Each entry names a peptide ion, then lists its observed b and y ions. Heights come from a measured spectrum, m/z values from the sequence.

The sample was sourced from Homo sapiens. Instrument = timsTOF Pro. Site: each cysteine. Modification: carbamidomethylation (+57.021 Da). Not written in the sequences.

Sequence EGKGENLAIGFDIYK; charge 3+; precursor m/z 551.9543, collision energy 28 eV
#1 {372.188, 36} = b(4)
#2 {423.260, 32} = y(3)
#3 {520.295, 55} = y(9)^2
#4 {538.287, 57} = y(4)
#5 {615.273, 41} = b(6)
#6 {685.356, 16} = y(5)
#7 {728.357, 31} = b(7)
#8 {734.396, 50} = y(13)^2
#9 {742.377, 100} = y(6)
#10 {754.375, 22} = b(14)^2
#11 {799.394, 46} = b(8)
#12 {855.461, 8} = y(7)
#13 {926.498, 93} = y(8)
#14 {969.500, 30} = b(10)
#15 {1231.595, 38} = b(12)

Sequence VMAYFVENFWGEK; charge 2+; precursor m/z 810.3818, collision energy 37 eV
#1 {302.153, 100} = b(3)
#2 {333.177, 88} = y(3)
#3 {519.256, 55} = y(4)
#4 {612.285, 43} = b(5)
#5 {666.325, 77} = y(5)
#6 {780.367, 51} = y(6)
#7 {840.396, 39} = b(7)
#8 {909.410, 24} = y(7)
#9 {1008.479, 68} = y(8)
#10 {1155.547, 64} = y(9)
#11 {1287.587, 50} = b(10)
#12 {1389.647, 75} = y(11)

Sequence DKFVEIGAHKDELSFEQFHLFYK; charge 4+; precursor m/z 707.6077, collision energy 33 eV
#1 {244.129, 35} = b(2)
#2 {310.176, 21} = y(2)
#3 {391.198, 14} = b(3)
#4 {427.732, 63} = y(6)^2
#5 {457.245, 77} = y(3)
#6 {490.266, 27} = b(4)
#7 {491.761, 64} = y(7)^2
#8 {570.329, 28} = y(4)
#9 {619.309, 36} = b(5)
#10 {629.816, 62} = y(9)^2
#11 {685.341, 63} = b(12)^2
#12 {707.388, 100} = y(5)
#13 {732.393, 49} = b(6)
#14 {741.883, 46} = b(13)^2
#15 {794.396, 33} = y(12)^2
#16 {851.909, 14} = y(13)^2
#17 {854.456, 34} = y(6)
#18 {858.933, 36} = b(15)^2
#19 {860.451, 32} = b(8)
#20 {923.455, 14} = b(16)^2
#21 {982.515, 22} = y(7)
#22 {987.484, 23} = b(17)^2
#23 {997.510, 54} = b(9)
#24 {1048.515, 32} = y(17)^2
#25 {1105.057, 74} = y(18)^2
#26 {1111.557, 23} = y(8)
#27 {1125.605, 22} = b(10)
#28 {1169.579, 36} = y(19)^2
#29 {1259.624, 27} = b(21)^2
#30 {1345.658, 48} = y(10)

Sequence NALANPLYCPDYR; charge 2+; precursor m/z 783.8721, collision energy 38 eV
#1 {299.171, 44} = b(3)
#2 {338.182, 7} = y(2)
#3 {370.208, 27} = b(4)
#4 {453.209, 6} = y(3)
#5 {484.251, 10} = b(5)
#6 {550.262, 7} = y(4)
#7 {581.304, 5} = b(6)
#8 {694.388, 8} = b(7)
#9 {710.293, 31} = y(5)
#10 {857.452, 5} = b(8)
#11 {873.356, 24} = y(6)
#12 {986.440, 12} = y(7)
#13 {1017.482, 3} = b(9)
#14 {1083.493, 100} = y(8)
#15 {1197.536, 18} = y(9)
#16 {1268.573, 32} = y(10)
#17 {1381.657, 3} = y(11)
#18 {1392.625, 4} = b(12)

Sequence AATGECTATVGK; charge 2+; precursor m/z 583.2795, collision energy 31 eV
#1 {204.134, 53} = y(2)
#2 {244.129, 52} = b(3)
#3 {301.151, 29} = b(4)
#4 {303.203, 34} = y(3)
#5 {404.250, 52} = y(4)
#6 {430.193, 23} = b(5)
#7 {475.287, 29} = y(5)
#8 {576.335, 43} = y(6)
#9 {691.272, 40} = b(7)
#10 {736.366, 51} = y(7)
#11 {762.309, 22} = b(8)
#12 {863.356, 25} = b(9)
#13 {865.408, 100} = y(8)
#14 {922.430, 65} = y(9)
#15 {962.425, 23} = b(10)
#16 {1023.478, 19} = y(10)
#17 {1094.515, 27} = y(11)

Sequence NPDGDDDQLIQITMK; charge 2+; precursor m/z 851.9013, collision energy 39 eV
#1 {278.153, 34} = y(2)
#2 {327.130, 11} = b(3)
#3 {379.201, 43} = y(3)
#4 {384.151, 14} = b(4)
#5 {492.285, 16} = y(4)
#6 {499.178, 28} = b(5)
#7 {614.205, 21} = b(6)
#8 {620.344, 100} = y(5)
#9 {729.232, 31} = b(7)
#10 {733.428, 43} = y(6)
#11 {846.512, 32} = y(7)
#12 {857.291, 42} = b(8)
#13 {970.375, 20} = b(9)
#14 {974.570, 6} = y(8)
#15 {1083.459, 8} = b(10)
#16 {1089.597, 14} = y(9)
#17 {1204.624, 13} = y(10)
#18 {1211.517, 10} = b(11)
#19 {1319.651, 17} = y(11)
#20 {1324.602, 19} = b(12)
#21 {1376.673, 13} = y(12)
#22 {1425.649, 8} = b(13)
#23 {1491.700, 12} = y(13)
#24 {1556.690, 6} = b(14)
#25 {1588.752, 7} = y(14)

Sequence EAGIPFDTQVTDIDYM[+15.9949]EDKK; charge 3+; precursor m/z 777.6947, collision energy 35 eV
#1 {258.108, 28} = b(3)
#2 {275.208, 43} = y(2)
#3 {371.193, 29} = b(4)
#4 {390.235, 15} = y(3)
#5 {415.192, 27} = y(6)^2
#6 {519.277, 20} = y(4)
#7 {637.284, 14} = y(10)^2
#8 {666.313, 28} = y(5)
#9 {829.376, 28} = y(6)
#10 {831.388, 15} = b(8)
#11 {858.885, 27} = y(14)^2
#12 {932.419, 31} = y(15)^2
#13 {944.403, 17} = y(7)
#14 {959.447, 17} = b(9)
#15 {980.946, 100} = y(16)^2
#16 {1037.488, 34} = y(17)^2
#17 {1057.487, 20} = y(8)
#18 {1065.999, 53} = y(18)^2
#19 {1159.563, 19} = b(11)
#20 {1172.514, 19} = y(9)
#21 {1273.562, 23} = y(10)

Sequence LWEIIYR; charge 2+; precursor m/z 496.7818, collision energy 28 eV
#1 {300.171, 28} = b(2)
#2 {338.182, 91} = y(2)
#3 {429.213, 73} = b(3)
#4 {451.266, 52} = y(3)
#5 {564.350, 91} = y(4)
#6 {693.393, 100} = y(5)
#7 {879.472, 34} = y(6)

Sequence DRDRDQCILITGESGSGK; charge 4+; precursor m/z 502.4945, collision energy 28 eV
#1 {329.649, 77} = b(5)^2
#2 {348.188, 55} = y(4)
#3 {435.220, 94} = y(5)
#4 {473.693, 100} = b(7)^2
#5 {530.235, 73} = b(8)^2
#6 {564.262, 82} = y(6)
#7 {586.777, 73} = b(9)^2
#8 {621.284, 61} = y(7)
#9 {643.320, 76} = b(10)^2
#10 {658.290, 37} = b(5)
#11 {722.332, 36} = y(8)
#12 {786.349, 26} = b(6)
#13 {948.500, 40} = y(10)

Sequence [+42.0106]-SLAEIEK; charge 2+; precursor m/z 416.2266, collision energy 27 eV
#1 {276.155, 5} = y(2)
#2 {314.171, 77} = b(3)
#3 {389.239, 33} = y(3)
#4 {443.214, 45} = b(4)
#5 {518.282, 75} = y(4)
#6 {556.298, 47} = b(5)
#7 {589.319, 100} = y(5)
#8 {702.403, 67} = y(6)

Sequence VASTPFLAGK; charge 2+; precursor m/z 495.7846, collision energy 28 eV
#1 {275.171, 52} = y(3)
#2 {388.255, 50} = y(4)
#3 {535.324, 58} = y(5)
#4 {632.377, 71} = y(6)
#5 {733.424, 51} = y(7)
#6 {820.456, 100} = y(8)
#7 {891.493, 73} = y(9)

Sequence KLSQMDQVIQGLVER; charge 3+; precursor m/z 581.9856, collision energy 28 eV
#1 {329.218, 78} = b(3)
#2 {465.739, 100} = b(8)^2
#3 {573.336, 39} = y(5)
#4 {588.317, 23} = b(5)
#5 {701.394, 44} = y(6)
#6 {703.344, 54} = b(6)
#7 {814.478, 95} = y(7)
#8 {831.403, 45} = b(7)
#9 {913.547, 31} = y(8)
#10 {930.471, 49} = b(8)
#11 {1041.605, 16} = y(9)
#12 {1043.555, 43} = b(9)

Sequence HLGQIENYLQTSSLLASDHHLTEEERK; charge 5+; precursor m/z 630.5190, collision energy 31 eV
#1 {308.172, 55} = b(3)
#2 {436.230, 62} = b(4)
#3 {549.314, 48} = b(5)
#4 {647.313, 18} = y(10)^2
#5 {678.357, 100} = b(6)
#6 {690.829, 65} = y(11)^2
#7 {726.347, 62} = y(12)^2
#8 {782.889, 54} = y(13)^2
#9 {791.389, 54} = y(6)
#10 {792.400, 41} = b(7)
#11 {882.947, 70} = y(15)^2
#12 {926.463, 63} = y(16)^2
#13 {955.463, 38} = b(8)
#14 {976.987, 32} = y(17)^2
#15 {1041.532, 42} = y(8)
#16 {1068.547, 26} = b(9)
#17 {1178.591, 55} = y(9)
#18 {1293.618, 27} = y(10)

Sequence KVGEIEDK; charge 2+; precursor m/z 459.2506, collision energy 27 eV
#1 {262.140, 48} = y(2)
#2 {391.182, 100} = y(3)
#3 {504.266, 34} = y(4)
#4 {633.309, 52} = y(5)
#5 {690.330, 39} = y(6)
#6 {771.388, 26} = b(7)
#7 {789.399, 44} = y(7)